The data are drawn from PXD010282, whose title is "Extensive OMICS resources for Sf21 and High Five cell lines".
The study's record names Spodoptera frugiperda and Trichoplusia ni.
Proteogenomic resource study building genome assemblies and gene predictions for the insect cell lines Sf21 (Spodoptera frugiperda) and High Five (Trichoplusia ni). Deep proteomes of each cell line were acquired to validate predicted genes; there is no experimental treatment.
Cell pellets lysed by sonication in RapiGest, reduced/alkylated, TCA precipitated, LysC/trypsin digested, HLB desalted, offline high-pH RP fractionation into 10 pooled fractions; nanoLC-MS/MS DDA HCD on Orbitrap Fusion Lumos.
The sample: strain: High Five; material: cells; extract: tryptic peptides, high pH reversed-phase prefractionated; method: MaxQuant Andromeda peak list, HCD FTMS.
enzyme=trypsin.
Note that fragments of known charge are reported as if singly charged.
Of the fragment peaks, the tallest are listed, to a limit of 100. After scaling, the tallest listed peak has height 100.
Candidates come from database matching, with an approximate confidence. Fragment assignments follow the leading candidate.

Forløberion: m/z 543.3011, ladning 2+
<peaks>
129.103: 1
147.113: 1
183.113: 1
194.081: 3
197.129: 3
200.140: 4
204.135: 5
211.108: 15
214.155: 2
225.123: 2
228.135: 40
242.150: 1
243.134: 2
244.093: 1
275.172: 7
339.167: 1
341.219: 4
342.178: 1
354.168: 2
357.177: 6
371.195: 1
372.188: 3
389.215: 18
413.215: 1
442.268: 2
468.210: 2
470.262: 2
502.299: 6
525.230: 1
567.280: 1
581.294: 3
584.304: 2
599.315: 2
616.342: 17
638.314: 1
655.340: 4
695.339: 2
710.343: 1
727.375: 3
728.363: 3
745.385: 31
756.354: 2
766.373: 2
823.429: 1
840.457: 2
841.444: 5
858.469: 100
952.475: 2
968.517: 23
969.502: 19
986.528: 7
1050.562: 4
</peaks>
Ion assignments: y1-H2O 129.10, y1 147.11, a2 200.14, y2 204.14, b2-NH3 211.11, QL-CO internal 214.16, LE-H2O internal 225.12, b2 228.14, QL internal 242.15, LE internal 243.13, EN internal 244.09, y3 275.17, LEN-H2O internal 339.17, b3 341.22, NIN internal 342.18, LEN internal 357.18, QLE internal 371.20, y4-NH3 372.19, y4 389.22, NINA internal 413.22, a4 442.27, b4 470.26, y5 502.30, b5-NH3 567.28, b5 584.30, y6-NH3 599.32, y6 616.34, y7-H2O 727.38, y7-NH3 728.36, y7 745.39, y8-H2O 840.46, y8-NH3 841.44, y8 858.47, y9-H2O 968.52, y9-NH3 969.50, y9 986.53
Proposed peptides:
1) VQLENINAGK | 99%
Mods: none
Monoisotopic mass: 1084.5877 Da
Observed mass: 1084.588 Da